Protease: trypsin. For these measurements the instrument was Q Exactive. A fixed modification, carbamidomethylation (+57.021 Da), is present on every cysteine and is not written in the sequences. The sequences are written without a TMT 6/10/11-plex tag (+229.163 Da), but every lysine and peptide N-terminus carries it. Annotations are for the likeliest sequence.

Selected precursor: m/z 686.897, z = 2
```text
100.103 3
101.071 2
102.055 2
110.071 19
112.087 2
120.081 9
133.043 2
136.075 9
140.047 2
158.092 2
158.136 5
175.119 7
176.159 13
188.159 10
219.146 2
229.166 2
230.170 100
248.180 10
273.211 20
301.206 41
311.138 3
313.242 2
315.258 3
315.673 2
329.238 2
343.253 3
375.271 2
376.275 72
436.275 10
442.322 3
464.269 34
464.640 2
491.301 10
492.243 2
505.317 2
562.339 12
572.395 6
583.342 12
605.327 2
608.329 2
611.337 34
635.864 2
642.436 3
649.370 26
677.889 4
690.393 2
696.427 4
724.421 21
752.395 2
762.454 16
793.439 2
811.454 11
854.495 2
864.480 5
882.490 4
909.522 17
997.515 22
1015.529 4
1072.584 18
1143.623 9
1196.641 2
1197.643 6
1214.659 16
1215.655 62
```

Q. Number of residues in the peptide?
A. 8 residues long.

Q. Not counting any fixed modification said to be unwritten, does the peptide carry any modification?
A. None to report.

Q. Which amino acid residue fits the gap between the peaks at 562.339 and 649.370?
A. Observed 87.031, residue mass 87.032, matched to serine (S).

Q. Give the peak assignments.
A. [(230.170, "whole tag"), (376.275, "y1"), (301.206, "b1"), (611.337, "b3"), (464.269, "b2"), (649.370, "y4"), (997.515, "b7"), (724.421, "b4"), (273.211, "a1"), (1072.584, "y7"), (909.522, "y6"), (762.454, "y5"), (583.342, "a3"), (562.339, "y3"), (811.454, "b5"), (491.301, "y2"), (436.275, "a2"), (136.075, "Y immonium"), (120.081, "F immonium"), (864.480, "b6-18"), (696.427, "a4"), (882.490, "b6"), (677.889, "prec-18^2"), (311.138, "int(YF)"), (793.439, "b5-18"), (854.495, "a6")]

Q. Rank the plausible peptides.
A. AYFLSADK [secure]

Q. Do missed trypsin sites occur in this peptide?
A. No.

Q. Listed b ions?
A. b1, b2, b3, b4, b5, b6 and b7.

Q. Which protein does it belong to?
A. Tudor domain-containing protein (NEMVEDRAFT_v1g245679, A7SJJ0), residues 1874 to 1881.